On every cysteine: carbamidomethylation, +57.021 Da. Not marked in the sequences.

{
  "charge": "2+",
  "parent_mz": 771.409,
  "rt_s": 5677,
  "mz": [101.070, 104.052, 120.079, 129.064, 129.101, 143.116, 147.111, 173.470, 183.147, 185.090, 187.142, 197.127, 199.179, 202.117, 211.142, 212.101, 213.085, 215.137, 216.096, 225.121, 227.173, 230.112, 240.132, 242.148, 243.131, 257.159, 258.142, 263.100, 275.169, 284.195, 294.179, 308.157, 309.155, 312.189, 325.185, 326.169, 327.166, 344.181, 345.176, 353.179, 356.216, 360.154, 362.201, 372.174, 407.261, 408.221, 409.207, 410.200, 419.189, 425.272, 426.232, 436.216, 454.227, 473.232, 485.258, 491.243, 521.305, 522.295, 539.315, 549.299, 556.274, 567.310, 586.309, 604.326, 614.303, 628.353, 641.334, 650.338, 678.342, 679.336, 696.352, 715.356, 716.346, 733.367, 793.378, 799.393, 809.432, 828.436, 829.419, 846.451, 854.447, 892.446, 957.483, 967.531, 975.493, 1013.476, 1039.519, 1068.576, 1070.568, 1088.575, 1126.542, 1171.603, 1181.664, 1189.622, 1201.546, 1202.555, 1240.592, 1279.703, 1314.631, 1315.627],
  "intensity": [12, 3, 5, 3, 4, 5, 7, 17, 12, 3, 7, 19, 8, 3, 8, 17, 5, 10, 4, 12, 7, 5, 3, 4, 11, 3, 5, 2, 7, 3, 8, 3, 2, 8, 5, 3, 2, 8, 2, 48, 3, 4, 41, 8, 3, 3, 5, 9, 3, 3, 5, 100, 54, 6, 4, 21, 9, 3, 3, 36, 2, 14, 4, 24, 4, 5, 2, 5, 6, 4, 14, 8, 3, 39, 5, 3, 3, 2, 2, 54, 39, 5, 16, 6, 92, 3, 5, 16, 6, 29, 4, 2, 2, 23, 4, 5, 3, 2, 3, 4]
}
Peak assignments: 147.111 y1 +K; 275.169 y2 +Q; 362.201 y3 +S; 491.243 y4 +E; 604.326 y5 +L; 733.367 y6 +E; 846.451 y7 +I; 975.493 y8 +E; 1088.575 y9 +L; 1189.622 y10 +T; 225.121 b2 +[-17.0265]-QI; 353.179 b3 +Q; 454.227 b4 +T; 567.310 b5 +L; 696.352 b6 +E; 809.432 b7 +I; 129.101 y1-H2O; 257.159 y2-H2O; 258.142 y2-NH3; 345.176 y3-NH3; 473.232 y4-H2O; 715.356 y6-H2O; 716.346 y6-NH3; 828.436 y7-H2O; 829.419 y7-NH3; 957.483 y8-H2O; 1070.568 y9-H2O; 1171.603 y10-H2O; 650.338 y11-H2O^2; 436.216 b4-H2O; 549.299 b5-H2O; 678.342 b6-H2O; 197.127 a2; 325.185 a3; 426.232 a4; 539.315 a5; 187.142 int. TL-CO; 202.117 int. QT-CO; 212.101 int. QT-H2O; 215.137 int. TL; 216.096 int. SQ; 230.112 int. QT; 242.148 int. IQ; 243.131 int. LE; 326.169 int. TLE-H2O; 344.181 int. TLE; 356.216 int. LEI; 372.174 int. EIE; 485.258 int. LEIE; 101.070 imm Q
Proposed peptides:
- [-17.0265]-QIQTLEIELESQK - firm, 99%
Molecular formula: C67H112N16O25; Backbone bonds with an ion: 11 of 12; From protein: Type I cytoskeletal 18 (ROHU_030168, A0A498L7I0); Precursor neutral mass: 1540.803 Da

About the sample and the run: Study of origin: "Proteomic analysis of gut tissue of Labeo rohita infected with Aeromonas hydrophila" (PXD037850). This one is from Labeo rohita. Conditions of this sample: material: intestine tissue; treatment: vehicle (PBS injection); time: 48 hours post infection. Proteolysis: trypsin. The instrument in this experiment was Orbitrap Fusion; ions were fragmented by HCD.